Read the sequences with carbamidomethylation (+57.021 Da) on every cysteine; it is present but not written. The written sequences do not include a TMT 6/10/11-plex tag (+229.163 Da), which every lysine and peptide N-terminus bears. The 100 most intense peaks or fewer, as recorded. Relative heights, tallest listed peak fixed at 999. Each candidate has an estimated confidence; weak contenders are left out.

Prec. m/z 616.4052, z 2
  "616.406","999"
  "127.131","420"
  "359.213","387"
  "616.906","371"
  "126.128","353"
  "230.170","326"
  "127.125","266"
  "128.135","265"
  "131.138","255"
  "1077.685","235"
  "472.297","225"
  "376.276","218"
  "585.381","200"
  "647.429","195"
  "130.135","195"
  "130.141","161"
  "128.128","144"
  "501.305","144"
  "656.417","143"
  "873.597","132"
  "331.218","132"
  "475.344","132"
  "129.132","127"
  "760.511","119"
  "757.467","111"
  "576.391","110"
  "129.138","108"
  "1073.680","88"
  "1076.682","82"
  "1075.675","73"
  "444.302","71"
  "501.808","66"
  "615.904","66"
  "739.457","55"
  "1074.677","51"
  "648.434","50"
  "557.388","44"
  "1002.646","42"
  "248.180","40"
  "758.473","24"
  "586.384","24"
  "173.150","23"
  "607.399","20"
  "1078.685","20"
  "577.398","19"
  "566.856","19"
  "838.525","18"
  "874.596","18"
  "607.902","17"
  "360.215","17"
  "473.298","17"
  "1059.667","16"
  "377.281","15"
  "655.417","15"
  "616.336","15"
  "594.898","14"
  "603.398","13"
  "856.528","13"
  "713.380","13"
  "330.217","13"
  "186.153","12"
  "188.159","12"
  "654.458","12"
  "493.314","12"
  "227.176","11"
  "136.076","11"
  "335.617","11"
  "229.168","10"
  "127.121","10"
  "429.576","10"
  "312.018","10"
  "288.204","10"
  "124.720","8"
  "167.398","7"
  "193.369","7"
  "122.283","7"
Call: ELLATVK
Estimated probability: 0.99
Other possibilities: -
Mods: only the fixed ones; Chemical formula: C51[13C]8H104N10[15N]2O15; Theoretical neutral mass: 1230.7953 Da; Precursor mass error: +0.4 ppm; Matched intensity: 85%; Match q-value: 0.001; From protein: Alanine--tRNA ligase, mitochondrial (AARS2, Q5JTZ9); Position in protein: 843-849; Taxon: Homo sapiens; Observed mass: 1230.796 Da; Stretches of unproven order: none
Assignments: 616.406 -> prec++, 127.131 -> tag reporter, 359.213 -> b1, 616.906 -> prec++ isotope, 126.128 -> tag reporter, 230.170 -> intact tag, 127.125 -> tag reporter, 128.135 -> tag reporter, 131.138 -> tag reporter, 472.297 -> b2, 376.276 -> y1, 585.381 -> b3, 647.429 -> y4, 130.135 -> tag reporter, 130.141 -> tag reporter, 128.128 -> tag reporter, 656.417 -> b4, 873.597 -> y6, 331.218 -> a1, 475.344 -> y2, 129.132 -> tag reporter, 760.511 -> y5, 757.467 -> b5, 576.391 -> y3, 129.138 -> tag reporter, 444.302 -> a2, 739.457 -> b5-H2O, 648.434 -> y4 isotope, 557.388 -> a3, 758.473 -> b5 isotope, 586.384 -> b3 isotope, 607.399 -> prec-H2O++, 577.398 -> y3 isotope, 838.525 -> b6-H2O, 874.596 -> y6 isotope, 607.902 -> prec-H2O++ isotope, 360.215 -> b1 isotope, 473.298 -> b2 isotope, 377.281 -> y1 isotope, 856.528 -> b6, 227.176 -> internal LL, 127.121 -> tag reporter

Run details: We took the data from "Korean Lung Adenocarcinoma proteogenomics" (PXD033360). This one is from Homo sapiens. Conditions of this sample: material: lung tissue; clinical group: never-smoker lung adenocarcinoma without EGFR or ALK alteration; extract: tryptic peptides, high-pH reversed-phase fraction, global proteome; fraction: 10. Proteolysis: trypsin. Data were collected with HCD fragmentation on Q Exactive.